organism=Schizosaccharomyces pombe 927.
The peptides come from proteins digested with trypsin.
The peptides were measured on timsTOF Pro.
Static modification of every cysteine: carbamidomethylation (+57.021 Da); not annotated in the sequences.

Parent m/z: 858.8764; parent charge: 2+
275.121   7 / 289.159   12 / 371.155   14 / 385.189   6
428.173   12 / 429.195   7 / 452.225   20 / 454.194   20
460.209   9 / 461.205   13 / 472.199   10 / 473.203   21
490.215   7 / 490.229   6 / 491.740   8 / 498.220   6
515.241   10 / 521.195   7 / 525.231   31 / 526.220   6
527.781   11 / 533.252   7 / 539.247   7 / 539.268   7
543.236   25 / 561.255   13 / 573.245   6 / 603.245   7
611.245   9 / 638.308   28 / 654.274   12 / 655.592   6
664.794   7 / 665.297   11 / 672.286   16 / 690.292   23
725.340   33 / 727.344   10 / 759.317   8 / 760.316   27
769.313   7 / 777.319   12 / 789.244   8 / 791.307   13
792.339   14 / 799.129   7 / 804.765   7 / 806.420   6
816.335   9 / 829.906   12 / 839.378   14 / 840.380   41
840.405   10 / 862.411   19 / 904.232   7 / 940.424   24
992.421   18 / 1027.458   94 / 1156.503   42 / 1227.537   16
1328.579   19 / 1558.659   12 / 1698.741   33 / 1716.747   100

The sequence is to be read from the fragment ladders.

For the precursor at m/z 858.8764 in charge state 2+, the neutral mass is 1715.738 Da.

Beginning at water plus a proton (19.018), read the y ions from the C-terminus:
y2 289.159: +270.141 = perhaps N + R (order unknown)
y3 452.225: +163.066 = Y
y4 638.308: +186.083 = W
y5 725.340: +87.032 = S
y6 839.378: +114.038 = N
y7 940.424: +101.046 = T
y8 1027.458: +87.034 = S
y9 1156.503: +129.045 = E
y10 1227.537: +71.034 = A
y11 1328.579: +101.042 = T
y13 1558.659: +230.080 = perhaps E + T (order unknown)
Final y -> MH+: 158.09 = perhaps A + S, or G + T (order unknown)

The b series is read from the N-terminus and starts from a proton (1.007):
b(n) 490.215: +489.208 = a gap, not read here
b(n) 561.255: +71.040 = A
b(n) 690.292: +129.037 = E
b(n) 777.319: +87.027 = S
b(n) 992.421: +215.102 = perhaps N + T, or Q + S (order unknown)

Putting the steps together: <158.09><230.080>TAESTNSWY<270.141>. This is not a full sequence.

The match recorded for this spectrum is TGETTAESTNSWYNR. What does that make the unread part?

Gap 158.09 -> TG (158.069)
Gap 230.080 -> ET (230.090)
Gap 270.141 -> NR (270.144)
Calculated mass 1715.739 Da; observed 1715.738 Da.

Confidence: 99%
Labelled peaks:
289.16	y2
371.16	b4-H2O
452.23	y3
472.20	b5-H2O
490.22	b5
533.25	a6
543.24	b6-H2O
561.26	b6
638.31	y4
664.79	y11++
665.30	y11++ iso1
672.29	b7-H2O
690.29	b7
725.34	y5
759.32	b8-H2O
777.32	b8
839.38	y6
940.42	y7
992.42	b10
1027.46	y8
1156.50	y9
1227.54	y10
1328.58	y11
1558.66	y13
1716.75	precursor